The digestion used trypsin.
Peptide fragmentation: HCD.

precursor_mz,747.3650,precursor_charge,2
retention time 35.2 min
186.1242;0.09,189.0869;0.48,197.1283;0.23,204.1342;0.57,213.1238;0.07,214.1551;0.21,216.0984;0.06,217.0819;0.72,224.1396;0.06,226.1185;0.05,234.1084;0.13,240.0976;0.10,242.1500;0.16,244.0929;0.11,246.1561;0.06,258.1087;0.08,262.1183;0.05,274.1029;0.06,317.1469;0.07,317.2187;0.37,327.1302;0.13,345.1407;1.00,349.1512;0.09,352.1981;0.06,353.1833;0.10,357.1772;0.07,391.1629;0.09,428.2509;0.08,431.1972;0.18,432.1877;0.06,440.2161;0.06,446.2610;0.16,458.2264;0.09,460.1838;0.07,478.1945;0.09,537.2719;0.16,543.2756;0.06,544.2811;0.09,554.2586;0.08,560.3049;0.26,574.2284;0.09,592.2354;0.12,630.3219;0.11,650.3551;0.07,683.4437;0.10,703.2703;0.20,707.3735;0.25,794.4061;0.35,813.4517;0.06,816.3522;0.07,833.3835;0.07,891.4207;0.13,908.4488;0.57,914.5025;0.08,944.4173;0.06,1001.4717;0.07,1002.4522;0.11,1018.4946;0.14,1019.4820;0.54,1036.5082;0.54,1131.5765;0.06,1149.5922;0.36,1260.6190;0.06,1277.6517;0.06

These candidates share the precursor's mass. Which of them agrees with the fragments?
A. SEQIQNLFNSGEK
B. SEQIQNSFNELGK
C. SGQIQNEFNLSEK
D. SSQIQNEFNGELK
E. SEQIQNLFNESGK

The answer is B, SEQIQNSFNELGK. Matched ions (b and y): 8 for A, 13 for B, 0 for C, 4 for D and 9 for E.

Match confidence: high
Marked peaks: 186.1242: y2-18, 189.0869: a2, 204.1342: y2, 214.1551: QI-28 internal, 216.0984: NE-28 internal, 217.0819: b2, 240.0976: EQ-18 internal, 242.1500: QI internal, 244.0929: NE internal, 258.1087: EQ internal, 262.1183: FN internal, 317.1469: a3, 317.2187: y3, 327.1302: b3-18, 345.1407: b3, 349.1512: NSF internal, 357.1772: NEL internal, 391.1629: FNE internal, 428.2509: y4-18, 440.2161: b4-18, 446.2610: y4, 458.2264: b4, 478.1945: SFNE internal, 543.2756: y5-17, 560.3049: y5, 630.3219: y11-18^2, 707.3735: y6, 794.4061: y7, 891.4207: y8-17, 908.4488: y8, 1018.4946: y9-18, 1019.4820: y9-17, 1036.5082: y9, 1131.5765: y10-18, 1149.5922: y10, 1260.6190: y11-17, 1277.6517: y11